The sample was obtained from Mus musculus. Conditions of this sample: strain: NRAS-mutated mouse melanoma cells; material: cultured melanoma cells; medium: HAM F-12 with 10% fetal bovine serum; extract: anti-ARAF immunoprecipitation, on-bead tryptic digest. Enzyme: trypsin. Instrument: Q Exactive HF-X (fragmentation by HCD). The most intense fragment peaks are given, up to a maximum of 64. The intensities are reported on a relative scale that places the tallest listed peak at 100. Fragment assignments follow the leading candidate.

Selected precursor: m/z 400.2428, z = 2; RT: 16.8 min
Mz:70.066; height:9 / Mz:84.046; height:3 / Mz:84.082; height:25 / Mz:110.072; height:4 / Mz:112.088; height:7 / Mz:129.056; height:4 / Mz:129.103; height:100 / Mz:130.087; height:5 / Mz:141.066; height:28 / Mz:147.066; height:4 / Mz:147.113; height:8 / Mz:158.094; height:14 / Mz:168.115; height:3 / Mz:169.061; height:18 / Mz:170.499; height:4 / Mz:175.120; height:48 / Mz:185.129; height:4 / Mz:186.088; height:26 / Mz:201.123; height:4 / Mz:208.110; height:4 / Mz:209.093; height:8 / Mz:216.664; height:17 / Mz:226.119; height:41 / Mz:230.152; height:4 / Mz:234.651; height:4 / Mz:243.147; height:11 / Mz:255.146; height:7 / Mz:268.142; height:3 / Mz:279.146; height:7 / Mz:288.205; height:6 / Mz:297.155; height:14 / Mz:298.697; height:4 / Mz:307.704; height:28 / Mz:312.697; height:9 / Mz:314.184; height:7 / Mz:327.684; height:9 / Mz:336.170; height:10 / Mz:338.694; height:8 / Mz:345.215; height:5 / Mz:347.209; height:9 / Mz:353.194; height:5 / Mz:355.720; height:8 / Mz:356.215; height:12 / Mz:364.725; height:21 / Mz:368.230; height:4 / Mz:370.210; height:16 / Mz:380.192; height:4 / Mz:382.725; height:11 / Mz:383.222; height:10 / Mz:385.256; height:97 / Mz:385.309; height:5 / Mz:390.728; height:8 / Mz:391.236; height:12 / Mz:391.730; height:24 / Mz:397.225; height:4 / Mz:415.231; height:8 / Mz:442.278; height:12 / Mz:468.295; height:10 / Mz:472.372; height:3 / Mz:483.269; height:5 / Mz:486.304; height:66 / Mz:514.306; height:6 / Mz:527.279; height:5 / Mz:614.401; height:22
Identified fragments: 175.12 = y1, 288.21 = y2, 385.26 = y3, 486.30 = y4, 614.40 = y5, 307.70 = y5(2+), 364.73 = y6(2+), 186.09 = b2, 314.18 = b3, 415.23 = b4, 368.23 = y3-17, 468.30 = y4-18, 234.65 = y4-18(2+), 298.70 = y5-18(2+), 355.72 = y6-18(2+), 356.22 = y6-17(2+), 169.06 = b2-17, 297.16 = b3-17, 397.23 = b4-18, 158.09 = a2, 391.24 = p-18(2+), 391.73 = p-17(2+), 230.15 = internal KT, 243.15 = internal NK, 70.07 = immonium P, 84.08 = immonium K-17, 112.09 = immonium R-17
Leading candidate: ANKTPLR (confidence 0.99)
Modifications: none; Precursor error: -0.2 ppm; Order not fixed by the main ion series: none